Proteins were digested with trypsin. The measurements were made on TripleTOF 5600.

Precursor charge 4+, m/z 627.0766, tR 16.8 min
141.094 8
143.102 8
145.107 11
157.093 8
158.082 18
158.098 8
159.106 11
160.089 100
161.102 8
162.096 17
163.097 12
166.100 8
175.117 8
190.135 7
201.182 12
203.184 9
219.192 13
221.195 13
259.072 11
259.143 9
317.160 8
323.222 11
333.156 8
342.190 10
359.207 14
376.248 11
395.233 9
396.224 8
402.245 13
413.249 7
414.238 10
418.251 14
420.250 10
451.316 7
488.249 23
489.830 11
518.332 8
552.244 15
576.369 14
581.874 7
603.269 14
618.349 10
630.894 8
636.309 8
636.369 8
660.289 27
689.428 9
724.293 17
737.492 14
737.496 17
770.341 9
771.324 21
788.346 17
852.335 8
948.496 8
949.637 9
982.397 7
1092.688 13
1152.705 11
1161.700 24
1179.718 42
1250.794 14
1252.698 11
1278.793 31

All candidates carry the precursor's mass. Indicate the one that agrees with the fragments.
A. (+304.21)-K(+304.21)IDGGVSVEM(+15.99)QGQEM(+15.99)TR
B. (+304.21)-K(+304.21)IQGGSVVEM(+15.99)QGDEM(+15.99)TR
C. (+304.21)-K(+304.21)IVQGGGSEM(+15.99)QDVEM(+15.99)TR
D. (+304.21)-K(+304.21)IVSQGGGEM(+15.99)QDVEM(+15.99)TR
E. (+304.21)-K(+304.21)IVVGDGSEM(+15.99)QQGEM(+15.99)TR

The answer is (+304.21)-K(+304.21)IQGGSVVEM(+15.99)QGDEM(+15.99)TR, option B. Ion matches (b and y): 2 for A, 10 for B, 2 for C, 3 for D and 2 for E.

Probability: 0.99
Assigned peaks:
- y1, 175.117
- y2-NH3, 259.143
- b3++, 489.830
- b4++, 518.332
- y4, 552.244
- y5-CH4SO, 603.269
- b7-H2O++, 630.894
- y6-CH4SO, 660.289
- b8++, 689.428
- y6, 724.293
- b1, 737.496
- y7-CH4SO, 788.346
- y7, 852.335
- b5, 1092.688
- b6-H2O, 1161.700
- b6, 1179.718
- a7, 1250.794
- b7, 1278.793